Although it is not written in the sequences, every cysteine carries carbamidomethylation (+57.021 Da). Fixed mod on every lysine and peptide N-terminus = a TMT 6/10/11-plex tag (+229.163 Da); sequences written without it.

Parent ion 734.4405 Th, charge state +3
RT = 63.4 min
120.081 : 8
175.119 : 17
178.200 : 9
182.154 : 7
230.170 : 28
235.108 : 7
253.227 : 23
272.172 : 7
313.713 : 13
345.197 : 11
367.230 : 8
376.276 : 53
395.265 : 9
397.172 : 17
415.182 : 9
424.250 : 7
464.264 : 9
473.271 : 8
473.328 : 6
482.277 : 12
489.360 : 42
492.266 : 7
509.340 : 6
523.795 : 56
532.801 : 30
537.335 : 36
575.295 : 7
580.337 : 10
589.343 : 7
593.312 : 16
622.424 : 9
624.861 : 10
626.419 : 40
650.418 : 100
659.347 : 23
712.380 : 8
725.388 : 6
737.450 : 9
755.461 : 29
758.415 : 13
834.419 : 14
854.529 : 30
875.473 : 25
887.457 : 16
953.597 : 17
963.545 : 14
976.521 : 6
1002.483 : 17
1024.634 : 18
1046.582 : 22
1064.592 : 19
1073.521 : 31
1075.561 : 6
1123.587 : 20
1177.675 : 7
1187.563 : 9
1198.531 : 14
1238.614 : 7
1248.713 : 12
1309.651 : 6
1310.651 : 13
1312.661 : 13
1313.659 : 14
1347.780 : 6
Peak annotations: {"230.170": "cleaved tag", "313.713": "y3²⁺", "367.230": "b1", "376.276": "y1", "415.182": "internal PSET", "424.250": "b2", "473.271": "b7-H2O²⁺", "482.277": "b7²⁺", "489.360": "y2", "509.340": "a3", "523.795": "b8-H2O²⁺", "532.801": "b8²⁺", "537.335": "b3", "580.337": "b9-H2O²⁺", "589.343": "b9²⁺", "622.424": "a4", "624.861": "b10²⁺", "626.419": "y3", "650.418": "b4", "737.450": "y4-H2O", "755.461": "y4", "854.529": "y5", "953.597": "y6", "963.545": "b7", "1024.634": "y7", "1046.582": "b8-H2O", "1064.592": "b8", "1177.675": "b9", "1248.713": "b10", "1347.780": "b11"}
Candidate peptides: {"HGLLPSETIAVVEHIK": "99%"}
Modifications: only the fixed ones; Chemical formula: C95[13C]8H171N23[15N]2O27; Calculated mass: 2200.2985 Da; Precursor mass error: +0.5 ppm; Intensity explained: 61%; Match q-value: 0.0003; Source protein: Pyridoxal phosphate homeostasis protein (Plpbp, Q9Z2Y8); Position in protein: 154-169; Species: Mus musculus; Measured neutral mass: 2200.300 Da; Stretches of unproven order: P5-E7

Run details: Species sampled: Mus musculus. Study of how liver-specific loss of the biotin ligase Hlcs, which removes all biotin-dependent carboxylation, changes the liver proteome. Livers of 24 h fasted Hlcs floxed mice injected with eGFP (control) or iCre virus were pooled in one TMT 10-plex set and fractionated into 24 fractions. Sample details: run type: fraction series; material: liver; genotype: Hlcs floxed; time: 24 h fasted; tmt mix: eGFP-injected control and iCre-injected Hlcs liver knockout; fraction: 8. Peptides were produced with trypsin as the protease. Mass spectrometer: Orbitrap Fusion Lumos. Fragmentation method: HCD.